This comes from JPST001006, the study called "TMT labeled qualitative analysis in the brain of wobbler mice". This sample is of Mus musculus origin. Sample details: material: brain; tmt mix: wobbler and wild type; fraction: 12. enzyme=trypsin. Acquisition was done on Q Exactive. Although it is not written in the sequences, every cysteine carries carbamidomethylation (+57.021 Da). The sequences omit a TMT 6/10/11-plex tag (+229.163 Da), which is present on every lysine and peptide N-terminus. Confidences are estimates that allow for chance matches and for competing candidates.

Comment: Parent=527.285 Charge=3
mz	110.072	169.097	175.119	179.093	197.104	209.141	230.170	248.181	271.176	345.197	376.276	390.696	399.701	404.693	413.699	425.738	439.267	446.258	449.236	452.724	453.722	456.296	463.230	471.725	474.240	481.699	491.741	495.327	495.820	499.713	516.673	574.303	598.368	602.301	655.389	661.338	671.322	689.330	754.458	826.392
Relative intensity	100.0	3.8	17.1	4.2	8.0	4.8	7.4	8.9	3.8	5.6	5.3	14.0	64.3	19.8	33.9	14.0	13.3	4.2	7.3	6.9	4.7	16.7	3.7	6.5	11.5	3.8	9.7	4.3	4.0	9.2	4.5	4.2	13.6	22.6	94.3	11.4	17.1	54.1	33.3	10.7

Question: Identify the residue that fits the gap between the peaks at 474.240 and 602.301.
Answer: Delta = 128.061; match: glutamine (Q) (residue mass 128.059).

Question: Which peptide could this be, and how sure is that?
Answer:
1. DEQSHVGAAPALR [99%]

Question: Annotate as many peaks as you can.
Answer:
ion	m/z
y1	175.119
y4	456.296
y6	598.368
y7	655.389
y8	754.458
y9^2	446.258
b1	345.197
b2	474.240
b3	602.301
b4	689.330
b5	826.392
b5^2	413.699
b6^2	463.230
b7^2	491.741
y2-17	271.176
y4-17	439.267
b4-18	671.322
b5-18^2	404.693
a3	574.303
a4	661.338
internal-AP	169.097
imm H	110.072
tag ion	230.170

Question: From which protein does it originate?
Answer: Capping protein inhibiting regulator of actin like (Cracdl, E9Q3M9), residues 934 to 946.

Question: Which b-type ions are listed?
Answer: b1, b2, b3, b4, b5, b6 and b7.

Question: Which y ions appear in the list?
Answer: y1, y4, y6, y7, y8 and y9.

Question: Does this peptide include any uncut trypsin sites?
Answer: Missed sites: 0.